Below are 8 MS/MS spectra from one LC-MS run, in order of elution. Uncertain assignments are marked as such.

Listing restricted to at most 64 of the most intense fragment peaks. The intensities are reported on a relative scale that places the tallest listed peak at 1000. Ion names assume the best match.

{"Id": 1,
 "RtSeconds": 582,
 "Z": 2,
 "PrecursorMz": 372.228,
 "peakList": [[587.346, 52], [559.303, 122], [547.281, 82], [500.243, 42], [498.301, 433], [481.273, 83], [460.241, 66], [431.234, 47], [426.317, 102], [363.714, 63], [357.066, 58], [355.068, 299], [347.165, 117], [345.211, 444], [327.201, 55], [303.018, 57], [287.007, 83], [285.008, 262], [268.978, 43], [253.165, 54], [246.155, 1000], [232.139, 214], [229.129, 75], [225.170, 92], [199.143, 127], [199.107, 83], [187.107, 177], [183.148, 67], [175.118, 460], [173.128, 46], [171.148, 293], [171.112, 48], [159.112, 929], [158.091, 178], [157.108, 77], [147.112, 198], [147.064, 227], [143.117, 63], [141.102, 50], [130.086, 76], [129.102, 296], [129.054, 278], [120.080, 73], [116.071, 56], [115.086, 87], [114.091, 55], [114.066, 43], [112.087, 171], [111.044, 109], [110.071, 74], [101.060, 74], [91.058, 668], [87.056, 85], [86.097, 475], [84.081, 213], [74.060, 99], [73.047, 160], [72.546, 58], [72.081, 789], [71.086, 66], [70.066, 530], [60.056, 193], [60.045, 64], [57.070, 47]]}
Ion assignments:
175.118 y1
246.155 y2
498.301 b5
157.108 y1-H2O
158.091 y1-NH3
229.129 y2-NH3
481.273 b5-NH3
363.714 prec-NH3²⁺
84.081 immonium K-NH3
86.097 immonium L/I
87.056 immonium N
112.087 immonium R-NH3
Possible identities:
  LKNAAAR | likely
Measured neutral mass: 742.441 Da

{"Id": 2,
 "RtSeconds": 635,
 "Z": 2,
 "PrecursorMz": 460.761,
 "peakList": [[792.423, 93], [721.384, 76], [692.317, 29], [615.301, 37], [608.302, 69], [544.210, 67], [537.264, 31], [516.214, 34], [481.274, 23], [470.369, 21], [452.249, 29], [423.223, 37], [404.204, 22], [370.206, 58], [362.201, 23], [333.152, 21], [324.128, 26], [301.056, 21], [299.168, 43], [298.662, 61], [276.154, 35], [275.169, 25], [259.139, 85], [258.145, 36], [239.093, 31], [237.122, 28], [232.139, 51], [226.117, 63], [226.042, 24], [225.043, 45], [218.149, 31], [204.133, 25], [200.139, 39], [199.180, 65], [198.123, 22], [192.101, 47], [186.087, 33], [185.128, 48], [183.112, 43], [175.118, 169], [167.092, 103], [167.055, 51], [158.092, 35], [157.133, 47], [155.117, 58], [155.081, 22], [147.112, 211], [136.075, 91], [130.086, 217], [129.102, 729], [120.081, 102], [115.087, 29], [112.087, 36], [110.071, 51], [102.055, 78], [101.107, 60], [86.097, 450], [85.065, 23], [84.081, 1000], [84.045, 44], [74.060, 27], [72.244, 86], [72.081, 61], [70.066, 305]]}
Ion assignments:
147.112 y1
276.154 y2
423.223 y3
537.264 y4
608.302 y5
721.384 y6
792.423 y7
200.139 b2
129.102 y1-H2O
130.086 y1-NH3
258.145 y2-H2O
183.112 b2-NH3
481.274 b5-NH3
101.107 a1
452.249 prec-NH3²⁺
299.168 int. IAN
333.152 int. ANF
370.206 int. AIAN
84.045 immonium E-H2O
84.081 immonium K-NH3
86.097 immonium L/I
102.055 immonium E
120.081 immonium F
Possible identities:
  KAIANFEK | confident
PTMs: none | Calculated monoisotopic mass: 919.5127 Da | Share of listed intensity explained: 62% | Measured neutral mass: 919.507 Da | Residues the ladder does not order: none

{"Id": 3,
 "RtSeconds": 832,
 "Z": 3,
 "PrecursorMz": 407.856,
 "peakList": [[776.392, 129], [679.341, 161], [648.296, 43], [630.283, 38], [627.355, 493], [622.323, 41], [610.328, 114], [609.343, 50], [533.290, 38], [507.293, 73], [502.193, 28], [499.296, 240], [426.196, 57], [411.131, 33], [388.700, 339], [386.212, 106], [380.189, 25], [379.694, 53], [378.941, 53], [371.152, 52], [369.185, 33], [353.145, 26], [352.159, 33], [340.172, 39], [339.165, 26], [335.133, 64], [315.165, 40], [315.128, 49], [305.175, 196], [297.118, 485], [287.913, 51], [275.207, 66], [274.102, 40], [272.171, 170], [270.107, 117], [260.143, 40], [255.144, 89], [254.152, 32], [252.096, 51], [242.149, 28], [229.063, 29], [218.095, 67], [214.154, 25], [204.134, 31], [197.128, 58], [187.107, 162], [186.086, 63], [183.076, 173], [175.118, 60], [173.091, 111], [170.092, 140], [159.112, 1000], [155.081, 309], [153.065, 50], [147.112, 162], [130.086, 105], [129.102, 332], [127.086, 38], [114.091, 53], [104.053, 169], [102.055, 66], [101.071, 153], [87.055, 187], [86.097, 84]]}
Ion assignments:
147.112 y1
275.207 y2
507.293 y4
254.152 y4²⁺
622.323 y5
679.341 y6
340.172 y6²⁺
776.392 y7
388.700 y7²⁺
315.128 b3
129.102 y1-H2O
130.086 y1-NH3
379.694 y7-H2O²⁺
380.189 y7-NH3²⁺
183.076 b2-H2O
297.118 b3-H2O
102.055 a1
173.091 a2
270.107 int. PGD
274.102 int. GDT
371.152 int. PGDT
502.193 int. PGDTM
87.055 immonium N
104.053 immonium M
Possible identities:
  EANMPGDTMKK | confident
PTMs: none | Calculated monoisotopic mass: 1220.5529 Da | Share of listed intensity explained: 41% | Measured neutral mass: 1220.546 Da | Residues the ladder does not order: E1-N3, T8-M9

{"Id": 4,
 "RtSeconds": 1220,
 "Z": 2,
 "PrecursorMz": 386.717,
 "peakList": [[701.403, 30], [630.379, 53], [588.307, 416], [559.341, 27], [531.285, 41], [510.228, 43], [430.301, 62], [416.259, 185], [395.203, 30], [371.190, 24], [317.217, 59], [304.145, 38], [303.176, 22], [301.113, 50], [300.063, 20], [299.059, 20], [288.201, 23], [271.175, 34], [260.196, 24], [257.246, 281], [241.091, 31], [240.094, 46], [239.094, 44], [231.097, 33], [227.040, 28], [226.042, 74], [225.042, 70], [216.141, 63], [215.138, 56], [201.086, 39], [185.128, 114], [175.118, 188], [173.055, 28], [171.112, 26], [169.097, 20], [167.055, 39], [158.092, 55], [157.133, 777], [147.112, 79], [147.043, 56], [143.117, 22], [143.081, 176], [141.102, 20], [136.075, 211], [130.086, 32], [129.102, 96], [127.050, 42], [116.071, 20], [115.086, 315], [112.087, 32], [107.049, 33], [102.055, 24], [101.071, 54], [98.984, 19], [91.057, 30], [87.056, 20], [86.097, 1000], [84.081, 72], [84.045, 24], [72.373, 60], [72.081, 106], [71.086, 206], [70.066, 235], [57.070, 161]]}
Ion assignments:
175.118 y1
288.201 y2
416.259 y3
531.285 y4
588.307 y5
185.128 b2
158.092 y1-NH3
271.175 y2-NH3
157.133 a2
143.117 int. LG-CO
171.112 int. LG
173.055 int. GD
301.113 int. GDQ
84.045 immonium Q-NH3
86.097 immonium L/I
101.071 immonium Q
112.087 immonium R-NH3
Possible identities:
  ALGDQIR | confident
PTMs: none | Calculated monoisotopic mass: 771.4239 Da | Share of listed intensity explained: 48% | Measured neutral mass: 771.419 Da | Residues the ladder does not order: A1-L2

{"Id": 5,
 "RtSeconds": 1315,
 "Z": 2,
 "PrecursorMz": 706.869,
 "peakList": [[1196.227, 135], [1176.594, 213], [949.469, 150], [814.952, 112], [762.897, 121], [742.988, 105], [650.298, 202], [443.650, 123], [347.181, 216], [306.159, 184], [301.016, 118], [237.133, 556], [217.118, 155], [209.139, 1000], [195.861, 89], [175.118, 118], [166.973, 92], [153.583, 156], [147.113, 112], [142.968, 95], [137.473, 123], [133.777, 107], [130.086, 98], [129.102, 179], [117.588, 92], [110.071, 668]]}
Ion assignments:
147.113 y1
650.298 y6
949.469 y9
1176.594 y11
237.133 b2
129.102 y1-H2O
130.086 y1-NH3
347.181 b3-H2O
209.139 a2
110.071 immonium H
Possible identities:
  HVQVTVVTESGEK | probable
PTMs: none | Calculated monoisotopic mass: 1411.7307 Da | Share of listed intensity explained: 64% | Measured neutral mass: 1411.723 Da | Residues the ladder does not order: H1-V2, Q3-V4, T5-V7, T8-E12

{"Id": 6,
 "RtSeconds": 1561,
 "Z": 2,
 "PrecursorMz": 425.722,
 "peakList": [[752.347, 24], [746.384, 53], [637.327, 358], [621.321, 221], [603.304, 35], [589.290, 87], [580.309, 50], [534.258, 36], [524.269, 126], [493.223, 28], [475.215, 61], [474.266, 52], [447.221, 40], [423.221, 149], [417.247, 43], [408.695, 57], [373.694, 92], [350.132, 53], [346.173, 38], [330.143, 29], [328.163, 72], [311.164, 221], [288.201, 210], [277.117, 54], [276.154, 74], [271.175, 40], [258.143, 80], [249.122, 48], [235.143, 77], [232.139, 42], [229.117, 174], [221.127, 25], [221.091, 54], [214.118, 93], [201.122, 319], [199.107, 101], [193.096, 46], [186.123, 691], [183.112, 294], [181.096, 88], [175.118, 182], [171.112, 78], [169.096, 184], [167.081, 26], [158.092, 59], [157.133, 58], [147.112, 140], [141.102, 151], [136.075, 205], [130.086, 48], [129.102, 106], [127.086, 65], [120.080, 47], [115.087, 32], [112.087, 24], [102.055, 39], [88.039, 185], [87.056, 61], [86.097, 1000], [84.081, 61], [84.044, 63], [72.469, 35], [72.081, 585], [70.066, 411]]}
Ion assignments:
175.118 y1
288.201 y2
417.247 y3
580.309 y4
637.327 y5
214.118 b2
158.092 y1-NH3
271.175 y2-NH3
87.056 a1
186.123 a2
193.096 int. GY-CO
221.091 int. GY
350.132 int. GYE
72.081 immonium V
84.044 immonium E-H2O
86.097 immonium L/I
102.055 immonium E
112.087 immonium R-NH3
136.075 immonium Y
Possible identities:
  NVGYELR | probable
PTMs: none | Calculated monoisotopic mass: 849.4345 Da | Share of listed intensity explained: 47% | Measured neutral mass: 849.429 Da | Residues the ladder does not order: N1-V2

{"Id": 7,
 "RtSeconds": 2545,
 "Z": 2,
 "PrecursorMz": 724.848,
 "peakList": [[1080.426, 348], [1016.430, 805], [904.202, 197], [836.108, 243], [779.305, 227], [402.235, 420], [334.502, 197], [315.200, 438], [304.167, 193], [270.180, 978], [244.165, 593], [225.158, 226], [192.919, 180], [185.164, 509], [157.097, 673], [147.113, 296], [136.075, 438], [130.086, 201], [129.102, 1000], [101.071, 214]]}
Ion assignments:
147.113 y1
315.200 y3
402.235 y4
157.097 b2
270.180 b3
130.086 y1-NH3
129.102 a2
Possible identities:
  GVLVSDVM[+15.9949]DDSPAK | probable
PTMs: oxidation on M8 | Calculated monoisotopic mass: 1447.6865 Da | Share of listed intensity explained: 48% | Measured neutral mass: 1447.681 Da | Residues the ladder does not order: G1-V2, V4-D10, P12-A13

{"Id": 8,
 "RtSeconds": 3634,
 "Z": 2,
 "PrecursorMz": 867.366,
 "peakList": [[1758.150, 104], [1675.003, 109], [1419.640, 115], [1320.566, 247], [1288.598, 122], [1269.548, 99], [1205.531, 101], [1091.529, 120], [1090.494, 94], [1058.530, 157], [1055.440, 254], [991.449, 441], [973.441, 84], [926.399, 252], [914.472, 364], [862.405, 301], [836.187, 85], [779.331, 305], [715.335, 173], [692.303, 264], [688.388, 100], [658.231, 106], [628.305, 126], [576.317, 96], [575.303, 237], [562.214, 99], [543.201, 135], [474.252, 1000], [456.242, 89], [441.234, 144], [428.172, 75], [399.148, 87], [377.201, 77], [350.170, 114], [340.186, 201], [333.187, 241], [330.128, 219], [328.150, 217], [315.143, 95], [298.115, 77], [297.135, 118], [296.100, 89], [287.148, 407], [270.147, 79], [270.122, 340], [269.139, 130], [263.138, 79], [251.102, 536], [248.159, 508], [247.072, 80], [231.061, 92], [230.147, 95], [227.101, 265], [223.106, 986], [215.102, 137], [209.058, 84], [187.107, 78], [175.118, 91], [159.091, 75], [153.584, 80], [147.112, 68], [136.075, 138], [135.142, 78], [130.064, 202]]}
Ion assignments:
175.118 y1
333.187 y3
692.303 y6
779.331 y7
926.399 y8
1055.440 y9
1269.548 y11
251.102 b2
350.170 b3
628.305 y6-CH4SO
715.335 y7-CH4SO
862.405 y8-CH4SO
991.449 y9-CH4SO
1205.531 y11-CH4SO
1320.566 y12-CH4SO
1419.640 y13-CH4SO
562.214 b5-H2O
223.106 a2
330.128 int. VDD
136.075 immonium Y
Possible identities:
  SYVDDVEFSPM[+15.9949]DASR | confident
PTMs: oxidation on M11 | Calculated monoisotopic mass: 1732.7250 Da | Share of listed intensity explained: 42% | Measured neutral mass: 1732.717 Da | Residues the ladder does not order: S1-Y2, D5-V6, P10-D12, A13-S14
Apparently also in the isolation window: QWMDDGSPELTPETK [z=2] - y1 147.112, y2 248.159, b2 315.143, y3 377.201, y4 474.252, y5 575.303, y6 688.388, y10 1058.530

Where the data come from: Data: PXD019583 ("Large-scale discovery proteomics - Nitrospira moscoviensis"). Sample organism: Nitrospira moscoviensis. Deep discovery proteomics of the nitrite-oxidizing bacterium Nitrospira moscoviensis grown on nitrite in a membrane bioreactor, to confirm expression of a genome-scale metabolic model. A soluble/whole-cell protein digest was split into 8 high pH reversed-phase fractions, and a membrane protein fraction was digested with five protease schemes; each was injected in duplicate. Soluble proteins: bead/sonication lysis, TCA precipitation, urea, DTT/IAM, trypsin, high pH RP fractionation (8 fractions). Membranes: French press, ultracentrifugation, DDM solubilisation, LysC/trypsin/chymotrypsin digests, Oasis HLB. Nano-LC DDA on Q Exactive Plus, duplicate injections. Sample details: run type: fraction series; strain: M-1; genome: NZ_CP011801.1; material: cells; medium: NOB mineral salts medium with nitrite; setting: membrane bioreactor, steady state; extract: soluble protein fraction, high pH reversed-phase fractionated; fraction: high pH fraction 2. Proteins were cut into peptides with trypsin.